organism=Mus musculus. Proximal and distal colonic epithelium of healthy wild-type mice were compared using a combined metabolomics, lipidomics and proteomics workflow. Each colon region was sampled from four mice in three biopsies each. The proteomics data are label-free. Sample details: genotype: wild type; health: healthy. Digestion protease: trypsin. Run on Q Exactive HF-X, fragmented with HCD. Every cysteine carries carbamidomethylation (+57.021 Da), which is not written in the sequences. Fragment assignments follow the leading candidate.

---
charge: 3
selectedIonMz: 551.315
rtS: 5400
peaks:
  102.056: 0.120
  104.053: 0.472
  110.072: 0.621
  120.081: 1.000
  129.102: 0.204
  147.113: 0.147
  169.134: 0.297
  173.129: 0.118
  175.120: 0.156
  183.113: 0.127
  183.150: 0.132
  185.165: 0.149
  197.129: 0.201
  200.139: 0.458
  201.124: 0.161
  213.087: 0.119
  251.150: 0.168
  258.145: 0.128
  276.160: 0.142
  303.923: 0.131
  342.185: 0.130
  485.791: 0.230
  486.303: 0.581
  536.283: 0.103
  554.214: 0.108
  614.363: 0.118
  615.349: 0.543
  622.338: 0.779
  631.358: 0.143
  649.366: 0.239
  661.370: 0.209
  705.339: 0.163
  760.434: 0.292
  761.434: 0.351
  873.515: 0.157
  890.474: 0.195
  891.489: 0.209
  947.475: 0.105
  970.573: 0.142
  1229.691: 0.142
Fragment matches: 175.120 = y1, 486.303 = y4, 614.363 = y5, 761.434 = y6, 890.474 = y7, 251.150 = b2, 536.283 = b5, 649.366 = b6, 891.489 = b8, 631.358 = b6-18, 102.056 = imm(E), 110.072 = imm(H), 120.081 = imm(F)
Peptide: HLPTSIIEFQPTLR
Reliability: 90%
Molecular formula: C76H122N20O21; Calculated monoisotopic mass: 1650.9093 Da; Bonds covered: 8 of 13; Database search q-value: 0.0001; Neutral mass: 1650.923 Da; Stretches of unproven order: H1-L2, P3-S5, P11-L13
Probable co-eluting peptide: MPLVGLGTWK, 2+, precursor 551.31. Ions: 147.113 = y1, 342.185 = b3, 661.370 = y6, 760.434 = y7, 873.515 = y8, 970.573 = y9